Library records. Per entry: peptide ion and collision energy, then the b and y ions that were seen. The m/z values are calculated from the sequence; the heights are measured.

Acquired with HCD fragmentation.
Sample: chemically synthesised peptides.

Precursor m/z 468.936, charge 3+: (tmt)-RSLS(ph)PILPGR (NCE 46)
165.100	5	y3 2+
175.119	77	y1
193.639	77	b1 2+
232.140	15	y2
237.155	86	b2 2+
293.697	13	b3 2+
329.193	100	y3
386.271	6	b1
442.277	48	y4
473.303	13	b2
555.361	17	y5
586.387	2	b3
652.414	25	y6

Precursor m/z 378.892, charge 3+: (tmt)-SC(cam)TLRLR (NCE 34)
175.119	100	y1
222.656	4	y3 2+
279.198	12	y4 2+
288.203	43	y2
317.202	20	b1
329.722	5	y5 2+
409.737	14	y6 2+
424.237	48	b5 2+
444.304	2	y3
477.233	39	b2
578.281	37	b3
658.436	2	y5
691.365	4	b4

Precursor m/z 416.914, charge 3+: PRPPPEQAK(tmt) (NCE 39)
176.111	4	b3 2+
224.160	5	y2 2+
224.637	24	b4 2+
254.161	87	b2
273.163	13	b5 2+
337.685	8	b6 2+
351.214	57	b3
376.276	100	y1
401.237	9	y5 2+
447.313	90	y2
449.763	14	y6 2+
498.290	8	y7 2+
575.371	34	y3
674.362	27	b6
704.414	9	y4
801.467	12	y5

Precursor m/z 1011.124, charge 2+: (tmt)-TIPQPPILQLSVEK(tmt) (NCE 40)
331.218	100	b1
376.276	37	y1
444.302	87	b2
505.318	19	y2
541.355	3	b3
604.387	9	y3
669.413	38	b4
676.921	39	y10 2+
691.419	27	y4
766.466	2	b5
804.503	15	y5
932.561	13	y6
976.603	2	b7
1045.646	14	y7
1158.729	3	y8
1255.782	11	y9
1352.835	43	y10
1577.946	11	y12

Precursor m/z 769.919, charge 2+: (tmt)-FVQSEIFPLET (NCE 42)
120.066	4	y1
249.108	2	y2
377.239	20	b1
459.245	5	y4
476.307	21	b2
604.366	25	b3
691.398	23	b4
820.440	100	b5
933.524	32	b6
1080.593	9	b7

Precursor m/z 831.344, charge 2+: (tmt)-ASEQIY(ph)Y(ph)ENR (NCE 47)
175.119	93	y1
289.162	62	y2
301.207	55	b1
388.239	35	b2
418.204	9	y3
517.282	62	b3
645.341	100	b4
661.234	7	y4
758.425	39	b5
904.264	3	y5
1001.454	5	b6

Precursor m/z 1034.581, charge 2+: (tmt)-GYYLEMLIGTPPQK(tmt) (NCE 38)
287.192	11	b1
376.276	17	y1
450.255	18	b2
504.334	5	y2
601.387	25	y3
613.318	25	b3
698.440	100	y4
726.402	18	b4
799.488	5	y5
855.445	48	b5
969.593	5	y7
986.485	35	b6
1082.677	3	y8
1099.570	27	b7
1212.654	12	b8
1269.675	6	b9
1342.760	3	y10
1370.723	4	b10

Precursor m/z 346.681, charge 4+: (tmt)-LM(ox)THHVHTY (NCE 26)
182.081	58	y1
283.129	23	y2
343.254	100	b1
364.702	4	b4 2+
367.866	8	b7 3+
397.191	24	y6 2+
401.548	22	b8 3+
420.188	13	y3
433.231	26	b5 2+
447.714	10	y7 2+
482.765	9	b6 2+
519.256	5	y4
551.295	5	b7 2+
656.315	14	y5
728.396	15	b4

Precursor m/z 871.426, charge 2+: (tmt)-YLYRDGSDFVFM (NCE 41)
150.058	7	y1
297.127	10	y2
393.234	15	b1
499.269	1	b6 2+
506.318	14	b2
542.785	2	b7 2+
600.298	100	b8 2+
669.381	9	b3
673.833	9	b9 2+
723.367	3	b10 2+
940.509	1	b5
1199.589	13	b8
1346.658	2	b9